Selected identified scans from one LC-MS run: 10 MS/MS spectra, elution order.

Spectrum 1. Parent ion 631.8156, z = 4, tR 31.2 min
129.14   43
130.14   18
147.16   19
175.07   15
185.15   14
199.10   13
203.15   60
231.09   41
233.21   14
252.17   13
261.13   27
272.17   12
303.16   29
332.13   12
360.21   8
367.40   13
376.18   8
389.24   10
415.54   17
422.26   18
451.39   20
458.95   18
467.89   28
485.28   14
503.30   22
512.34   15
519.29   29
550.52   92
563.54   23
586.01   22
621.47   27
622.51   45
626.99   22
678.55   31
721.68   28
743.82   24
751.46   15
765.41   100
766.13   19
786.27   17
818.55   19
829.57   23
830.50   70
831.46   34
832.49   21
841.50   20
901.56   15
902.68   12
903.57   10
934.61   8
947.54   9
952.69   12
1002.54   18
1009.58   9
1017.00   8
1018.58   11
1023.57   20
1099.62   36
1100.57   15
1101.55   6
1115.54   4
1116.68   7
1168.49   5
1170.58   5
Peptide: EGPRPLSQSAMEAAPTAPTDVDKR (prob. 0.90)
Modified residues: none; Error: -2.2 ppm; Cleavages seen: 11 of 23
Fragment ions:
- 175.07: y1
- 303.16: y2
- 360.21: b7-18^2
- 367.40: y6^2
- 422.26: b4-18
- 451.39: y8^2
- 512.34: b10^2
- 519.29: b5-18 or y15-18^3
- 550.52: y10^2
- 586.01: y11^2
- 621.47: y12^2
- 751.46: y14^2
- 830.50: y7
- 831.46: y7 13C
- 901.56: y8
- 934.61: b9-18
- 952.69: b9
- 1002.54: y9
- 1023.57: b10
- 1099.62: y10
- 1100.57: y10 13C
- 1170.58: y11

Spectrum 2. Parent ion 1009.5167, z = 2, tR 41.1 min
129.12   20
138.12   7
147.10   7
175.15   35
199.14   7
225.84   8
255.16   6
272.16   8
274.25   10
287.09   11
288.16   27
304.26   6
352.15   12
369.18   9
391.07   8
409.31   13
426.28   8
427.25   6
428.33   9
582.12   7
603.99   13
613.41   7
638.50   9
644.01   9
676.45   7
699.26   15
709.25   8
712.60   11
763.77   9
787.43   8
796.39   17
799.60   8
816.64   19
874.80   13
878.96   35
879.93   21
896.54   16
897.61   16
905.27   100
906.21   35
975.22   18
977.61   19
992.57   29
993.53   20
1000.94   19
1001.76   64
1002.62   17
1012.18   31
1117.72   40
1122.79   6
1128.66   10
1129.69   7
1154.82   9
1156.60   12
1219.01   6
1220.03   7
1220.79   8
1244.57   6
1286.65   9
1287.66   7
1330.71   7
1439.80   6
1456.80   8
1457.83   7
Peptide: FRSQNGSLGSSVMAAVGPPR (prob. 0.99)
Modified residues: none; Error: +1.2 ppm; Cleavages seen: 10 of 19
Fragment ions:
- 175.15: y1
- 255.16: y2-17
- 272.16: y2
- 287.09: b2-17
- 304.26: b2
- 352.15: y3-17
- 369.18: y3
- 391.07: b3
- 409.31: y4-17
- 426.28: y4
- 676.45: b13^2
- 897.61: y9
- 1128.66: y12
- 1129.69: y12 13C
- 1220.79: b12

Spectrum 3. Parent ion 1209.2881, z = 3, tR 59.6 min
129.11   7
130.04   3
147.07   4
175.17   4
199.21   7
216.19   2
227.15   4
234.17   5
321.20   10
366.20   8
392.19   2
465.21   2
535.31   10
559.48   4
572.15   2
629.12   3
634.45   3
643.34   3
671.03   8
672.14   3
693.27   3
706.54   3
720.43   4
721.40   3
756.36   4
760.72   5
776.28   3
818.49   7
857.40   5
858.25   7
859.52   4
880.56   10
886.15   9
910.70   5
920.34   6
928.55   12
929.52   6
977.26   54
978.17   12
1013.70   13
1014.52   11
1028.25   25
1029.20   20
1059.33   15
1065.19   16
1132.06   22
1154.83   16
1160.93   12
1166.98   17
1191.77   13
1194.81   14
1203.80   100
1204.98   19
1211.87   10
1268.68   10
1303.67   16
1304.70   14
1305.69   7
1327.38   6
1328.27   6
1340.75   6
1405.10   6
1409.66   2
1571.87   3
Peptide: LLEGEETRFSTFSGSITGPLYTHRQPSVTISSK (prob. 0.90)
Modified residues: none; Error: +0.0 ppm; Cleavages seen: 10 of 32
Fragment ions:
- 129.11: y1-18
- 147.07: y1
- 199.21: a2
- 216.19: y2-18
- 227.15: b2
- 234.17: y2
- 321.20: y3
- 535.31: y5
- 634.45: y6
- 643.34: a6
- 671.03: y12^2
- 818.49: y8
- 857.40: y15^2
- 886.15: y16^2
- 1065.19: y20^2 or b29^3
- 1160.93: b32^3

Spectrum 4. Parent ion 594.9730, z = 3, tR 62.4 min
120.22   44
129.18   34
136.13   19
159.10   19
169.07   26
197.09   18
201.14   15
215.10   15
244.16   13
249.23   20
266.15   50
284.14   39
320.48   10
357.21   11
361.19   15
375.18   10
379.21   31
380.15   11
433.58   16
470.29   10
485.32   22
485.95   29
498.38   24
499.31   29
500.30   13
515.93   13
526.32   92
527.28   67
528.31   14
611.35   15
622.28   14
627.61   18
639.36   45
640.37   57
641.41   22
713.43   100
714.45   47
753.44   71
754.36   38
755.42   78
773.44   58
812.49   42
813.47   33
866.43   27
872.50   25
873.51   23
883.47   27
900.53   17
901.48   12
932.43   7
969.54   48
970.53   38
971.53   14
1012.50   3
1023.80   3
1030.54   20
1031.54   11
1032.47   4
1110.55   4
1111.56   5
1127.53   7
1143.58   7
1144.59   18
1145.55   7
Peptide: HQLFINFQDLGWHK (prob. 0.99)
Modified residues: none; Error: -1.7 ppm; Cleavages seen: 11 of 13
Fragment ions:
- 120.22: immonium F
- 129.18: y1-18
- 159.10: immonium W
- 266.15: b2
- 284.14: y2
- 361.19: b3-18
- 379.21: b3
- 380.15: b3 13C
- 470.29: y3
- 515.93: y8^2
- 526.32: b4
- 527.28: y4
- 528.31: y4 13C
- 611.35: a5
- 622.28: b5-17 or y5-18
- 639.36: b5
- 640.37: y5
- 641.41: y5 13C
- 753.44: b6
- 754.36: b6 13C
- 755.42: y6
- 866.43: y7-17
- 883.47: y7
- 900.53: b7
- 901.48: b7 13C
- 1012.50: y8-18
- 1030.54: y8
- 1031.54: y8 13C
- 1127.53: y9-17
- 1143.58: b9
- 1144.59: y9
- 1145.55: y9 13C

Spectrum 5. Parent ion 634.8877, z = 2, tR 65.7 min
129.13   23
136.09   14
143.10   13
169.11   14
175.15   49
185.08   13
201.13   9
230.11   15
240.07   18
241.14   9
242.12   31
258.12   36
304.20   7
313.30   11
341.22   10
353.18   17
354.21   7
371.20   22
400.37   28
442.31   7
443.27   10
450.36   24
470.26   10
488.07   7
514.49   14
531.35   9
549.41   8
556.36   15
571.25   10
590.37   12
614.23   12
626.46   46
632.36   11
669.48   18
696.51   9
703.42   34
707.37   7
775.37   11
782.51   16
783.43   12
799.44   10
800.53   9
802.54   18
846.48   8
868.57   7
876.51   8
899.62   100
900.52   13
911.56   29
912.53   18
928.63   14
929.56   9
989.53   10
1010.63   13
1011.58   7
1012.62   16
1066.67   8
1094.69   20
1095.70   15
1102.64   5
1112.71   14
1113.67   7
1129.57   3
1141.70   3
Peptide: AGLVELLLRER (prob. 0.99)
Modified residues: none; Error: -0.3 ppm; Cleavages seen: 7 of 10
Fragment ions:
- 129.13: b2
- 175.15: y1
- 242.12: b3
- 304.20: y2
- 313.30: a4
- 341.22: b4
- 400.37: y6^2
- 443.27: y3-17
- 470.26: b5
- 514.49: y8^2
- 556.36: y4-17
- 669.48: y5-17
- 696.51: b7
- 782.51: y6-17
- 799.44: y6
- 911.56: y7-17
- 912.53: y7-17 13C
- 928.63: y7
- 929.56: y7 13C
- 1010.63: y8-17
- 1011.58: y8-17 13C
- 1066.67: a10
- 1094.69: b10
- 1095.70: b10 13C

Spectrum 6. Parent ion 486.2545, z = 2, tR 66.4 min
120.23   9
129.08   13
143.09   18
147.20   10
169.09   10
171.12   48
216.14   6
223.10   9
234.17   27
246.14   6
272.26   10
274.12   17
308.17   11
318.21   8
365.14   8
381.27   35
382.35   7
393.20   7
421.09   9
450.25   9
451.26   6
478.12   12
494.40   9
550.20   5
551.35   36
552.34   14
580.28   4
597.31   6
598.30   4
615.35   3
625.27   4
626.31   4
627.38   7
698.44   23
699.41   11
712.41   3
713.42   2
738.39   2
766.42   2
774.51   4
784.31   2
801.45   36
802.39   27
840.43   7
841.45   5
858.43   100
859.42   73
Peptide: LGCFGLFSK (prob. 0.98)
Modified residues: none; Error: -0.2 ppm; Cleavages seen: 8 of 8
Fragment ions:
- 120.23: immonium F
- 129.08: y1-18
- 143.09: a2
- 147.20: y1
- 171.12: b2
- 216.14: y2-18
- 234.17: y2
- 246.14: a3
- 274.12: b3
- 381.27: y3
- 382.35: y3 13C
- 393.20: a4
- 450.25: a5
- 494.40: y4
- 551.35: y5
- 552.34: y5 13C
- 698.44: y6
- 699.41: y6 13C
- 738.39: b7
- 784.31: y7-17
- 801.45: y7
- 840.43: y8-18
- 858.43: y8

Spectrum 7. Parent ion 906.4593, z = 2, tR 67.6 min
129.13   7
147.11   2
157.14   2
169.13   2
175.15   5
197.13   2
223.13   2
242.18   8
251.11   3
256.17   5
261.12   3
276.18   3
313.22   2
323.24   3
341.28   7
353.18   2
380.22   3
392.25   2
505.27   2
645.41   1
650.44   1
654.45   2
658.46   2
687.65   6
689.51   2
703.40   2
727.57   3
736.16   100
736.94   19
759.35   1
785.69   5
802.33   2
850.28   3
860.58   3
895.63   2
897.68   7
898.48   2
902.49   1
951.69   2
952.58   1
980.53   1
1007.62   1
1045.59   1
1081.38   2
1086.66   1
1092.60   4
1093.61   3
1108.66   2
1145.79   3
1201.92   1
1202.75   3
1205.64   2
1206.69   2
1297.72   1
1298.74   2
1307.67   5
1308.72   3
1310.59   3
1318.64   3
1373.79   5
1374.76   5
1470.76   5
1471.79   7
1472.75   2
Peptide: RFGALLSDQGFDLMNK (prob. 0.90)
Modified residues: none; Error: +0.2 ppm; Cleavages seen: 4 of 15
Fragment ions:
- 261.12: y2
- 276.18: a2
- 392.25: y3
- 654.45: b12^2
- 727.57: b7-18
- 860.58: b8
- 897.68: precursor-18^2
- 1307.67: b12
- 1308.72: b12 13C

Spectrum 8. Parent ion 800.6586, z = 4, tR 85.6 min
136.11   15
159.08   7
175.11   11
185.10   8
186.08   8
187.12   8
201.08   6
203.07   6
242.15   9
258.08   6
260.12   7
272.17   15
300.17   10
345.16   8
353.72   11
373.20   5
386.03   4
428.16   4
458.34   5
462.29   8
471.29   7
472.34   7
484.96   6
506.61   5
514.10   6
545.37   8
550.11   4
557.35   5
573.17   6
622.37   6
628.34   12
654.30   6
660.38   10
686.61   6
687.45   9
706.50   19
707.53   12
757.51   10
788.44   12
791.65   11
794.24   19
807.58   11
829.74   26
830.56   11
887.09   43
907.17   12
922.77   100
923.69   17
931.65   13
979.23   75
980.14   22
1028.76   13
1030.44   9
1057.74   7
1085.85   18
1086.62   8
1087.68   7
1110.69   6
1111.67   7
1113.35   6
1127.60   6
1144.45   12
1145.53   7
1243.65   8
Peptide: WLQEAETTANVLADASQRENALQDSVLAR (prob. 0.99)
Modified residues: none; Error: +4.6 ppm; Cleavages seen: 17 of 28
Fragment ions:
- 175.11: y1
- 272.17: a2
- 300.17: b2
- 428.16: b3
- 458.34: y4
- 545.37: y5
- 557.35: b4
- 628.34: b5
- 660.38: y6
- 788.44: y7
- 794.24: y14^2
- 807.58: b15^2
- 829.74: y15^2
- 887.09: y16^2
- 922.77: y17^2
- 979.23: y18^2
- 1028.76: y19^2
- 1030.44: b9
- 1057.74: b19^2
- 1085.85: y20^2
- 1127.60: b10-17
- 1144.45: b10
- 1145.53: b10 13C
- 1243.65: b11

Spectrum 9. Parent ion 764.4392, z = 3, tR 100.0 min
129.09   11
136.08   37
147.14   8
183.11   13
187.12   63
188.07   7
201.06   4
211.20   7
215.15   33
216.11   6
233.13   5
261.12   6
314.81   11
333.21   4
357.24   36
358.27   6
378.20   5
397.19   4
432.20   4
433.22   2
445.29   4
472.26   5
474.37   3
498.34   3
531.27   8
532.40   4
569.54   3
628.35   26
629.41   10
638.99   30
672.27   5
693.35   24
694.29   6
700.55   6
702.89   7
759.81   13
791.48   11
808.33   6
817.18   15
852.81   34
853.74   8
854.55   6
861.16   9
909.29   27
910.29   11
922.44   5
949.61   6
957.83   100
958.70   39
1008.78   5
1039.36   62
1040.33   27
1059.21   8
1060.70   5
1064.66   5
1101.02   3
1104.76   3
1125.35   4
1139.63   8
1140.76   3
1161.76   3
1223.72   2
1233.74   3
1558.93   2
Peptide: TIYPLADLLARPLPEGVDPLK (prob. 0.99)
Modified residues: none; Error: +0.9 ppm; Cleavages seen: 13 of 20
Fragment ions:
- 129.09: y1-18
- 136.08: immonium Y
- 147.14: y1
- 187.12: a2
- 215.15: b2
- 314.81: y6^2
- 357.24: y3
- 358.27: y3 13C
- 378.20: b3
- 472.26: y4
- 628.35: y6
- 629.41: y6 13C
- 638.99: y18^3
- 693.35: y19^3
- 702.89: y13^2
- 759.81: y14^2
- 817.18: y15^2
- 852.81: y16^2
- 861.16: b16^2
- 909.29: y17^2
- 949.61: y9-18
- 957.83: y18^2
- 1039.36: y19^2
- 1064.66: y10

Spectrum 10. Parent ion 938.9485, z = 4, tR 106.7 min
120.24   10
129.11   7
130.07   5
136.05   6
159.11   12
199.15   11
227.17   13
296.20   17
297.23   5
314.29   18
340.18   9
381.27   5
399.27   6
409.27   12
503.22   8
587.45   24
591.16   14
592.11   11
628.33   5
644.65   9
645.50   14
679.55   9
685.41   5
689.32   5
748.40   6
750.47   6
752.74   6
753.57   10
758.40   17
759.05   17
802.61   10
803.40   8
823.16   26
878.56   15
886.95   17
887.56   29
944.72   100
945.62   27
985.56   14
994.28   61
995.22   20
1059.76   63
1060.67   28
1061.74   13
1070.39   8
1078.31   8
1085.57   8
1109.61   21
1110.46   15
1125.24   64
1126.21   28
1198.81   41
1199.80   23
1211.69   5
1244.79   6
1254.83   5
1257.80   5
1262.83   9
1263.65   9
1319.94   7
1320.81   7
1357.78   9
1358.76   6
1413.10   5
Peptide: LLSLPLEYWNQFMMVDQENIDSQRGNGNSTPR (prob. 0.99)
Modified residues: none; Error: -2.0 ppm; Cleavages seen: 16 of 31
Fragment ions:
- 120.24: immonium F
- 136.05: immonium Y
- 159.11: immonium W
- 199.15: a2
- 227.17: b2
- 296.20: b3-18
- 314.29: b3
- 399.27: a4
- 409.27: b4-18
- 587.45: y11^2
- 679.55: b11^2
- 748.40: b7-18
- 750.47: y20^3
- 758.40: y14^2
- 802.61: y8
- 823.16: y15^2
- 886.95: y16^2
- 944.72: y17^2
- 994.28: y18^2
- 1059.76: y19^2
- 1109.61: y28^3
- 1125.24: y20^2
- 1198.81: y21^2
- 1211.69: b10-18
- 1262.83: y22^2
- 1319.94: y23^2
- 1357.78: b11
- 1358.76: b11 13C
- 1413.10: y24^2

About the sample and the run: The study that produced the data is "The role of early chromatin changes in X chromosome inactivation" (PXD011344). The analysed material came from Mus musculus. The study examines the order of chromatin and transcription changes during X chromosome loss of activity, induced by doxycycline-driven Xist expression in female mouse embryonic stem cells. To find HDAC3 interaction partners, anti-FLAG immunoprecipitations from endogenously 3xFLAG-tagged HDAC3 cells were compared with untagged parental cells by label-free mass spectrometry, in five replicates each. The sample: strain: TX1072 female embryonic stem cell line or derived clone; material: embryonic stem cell nuclear extract; extract: anti-FLAG immunoprecipitation, on-bead digest. Protease: trypsin. The instrument was Orbitrap Fusion, and the fragmentation method was HCD. Fragment tolerance: 0.5 m/z.